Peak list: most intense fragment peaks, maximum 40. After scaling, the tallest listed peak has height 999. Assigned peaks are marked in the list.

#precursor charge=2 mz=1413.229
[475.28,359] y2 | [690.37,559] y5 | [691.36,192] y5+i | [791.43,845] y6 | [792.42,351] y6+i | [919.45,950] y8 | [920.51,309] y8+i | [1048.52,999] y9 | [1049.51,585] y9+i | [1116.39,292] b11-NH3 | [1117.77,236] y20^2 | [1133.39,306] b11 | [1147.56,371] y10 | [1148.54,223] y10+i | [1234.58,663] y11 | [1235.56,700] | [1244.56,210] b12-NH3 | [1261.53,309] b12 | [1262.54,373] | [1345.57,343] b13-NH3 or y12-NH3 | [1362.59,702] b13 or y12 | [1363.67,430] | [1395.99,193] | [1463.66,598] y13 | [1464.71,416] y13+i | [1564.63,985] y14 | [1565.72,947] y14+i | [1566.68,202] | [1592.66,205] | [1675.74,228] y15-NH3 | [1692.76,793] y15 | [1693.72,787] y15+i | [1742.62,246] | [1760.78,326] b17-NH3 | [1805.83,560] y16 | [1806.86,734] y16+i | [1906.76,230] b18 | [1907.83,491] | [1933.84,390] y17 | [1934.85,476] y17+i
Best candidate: NGFSSVQATQLQTTQSVEGATGSAVK[TMT6plex] (prob. 99%)
PTMs: a TMT 6/10/11-plex tag on K26
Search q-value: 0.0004
From protein: Ubiquitin-associated protein 2-like (UBAP2L, Q14157)
Location: 619-644
Organism: Homo sapiens
Observed mass: 2824.443 Da
Residues the ladder does not order: N1-V6, Q7-T9, T14-Q15, G19-A20, G22-A24, V25-K26

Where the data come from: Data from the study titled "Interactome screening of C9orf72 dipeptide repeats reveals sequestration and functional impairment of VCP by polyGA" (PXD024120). Species: Homo sapiens. The study maps the proximity interactomes of the five C9orf72 dipeptide repeat proteins (polyGA, polyGR, polyPR, polyPA, polyGP; 125 repeats) fused to BioID2 and overexpressed in HEK293T cells, compared with BioID2 alone. Biotinylated proteins were pulled down with streptavidin and quantified in triplicate by TMT multiplexing, and the polyGA–VCP interaction was followed up. The sample: strain: HEK293T; material: cells; extract: streptavidin pull-down of biotinylated proteins; mixed conditions: BioID2 alone, BioID2-polyGP, -polyGA, -polyPA, -polyGR, -polyPR, pools. Protease used: trypsin. Fragmentation was carried out by CID, with Orbitrap Fusion Lumos as the instrument. Fragment tolerance: 0.5 m/z.